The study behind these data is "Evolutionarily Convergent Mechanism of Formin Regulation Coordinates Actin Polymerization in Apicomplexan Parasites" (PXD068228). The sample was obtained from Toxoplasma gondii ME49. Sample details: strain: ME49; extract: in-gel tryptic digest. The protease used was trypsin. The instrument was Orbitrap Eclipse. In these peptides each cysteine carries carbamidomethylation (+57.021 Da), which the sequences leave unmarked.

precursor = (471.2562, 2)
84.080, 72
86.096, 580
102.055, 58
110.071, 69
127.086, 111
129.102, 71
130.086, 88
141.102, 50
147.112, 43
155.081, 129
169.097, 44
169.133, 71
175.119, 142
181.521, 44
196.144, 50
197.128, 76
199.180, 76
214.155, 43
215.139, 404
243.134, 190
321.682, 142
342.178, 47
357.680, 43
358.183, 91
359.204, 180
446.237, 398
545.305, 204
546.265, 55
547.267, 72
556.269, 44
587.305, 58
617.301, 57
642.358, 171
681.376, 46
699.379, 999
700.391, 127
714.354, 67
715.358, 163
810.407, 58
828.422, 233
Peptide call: LEGPVSPSR, probability 0.99
Calculated monoisotopic mass: 940.4978 Da | Precursor error: +0.1 ppm | Intensity explained: 74% | Bond coverage: 7 of 8 | Protein match: DNA topoisomerase I (TGME49_234360, S8F040) | Protein's organism: Toxoplasma gondii | Neutral mass: 940.498 Da
What each peak is:
y1	175.119
y3	359.204
y4	446.237
y5	545.305
y6	642.358
y6++	321.682
y7	699.379
y8	828.422
b2	243.134
y3-NH3	342.178
y8-H2O	810.407
a2	215.139
internal-GP-CO	127.086
internal-GP	155.081
internal-PV-CO	169.133
internal-PV	197.128
imm(L/I)	86.096
imm(E)	102.055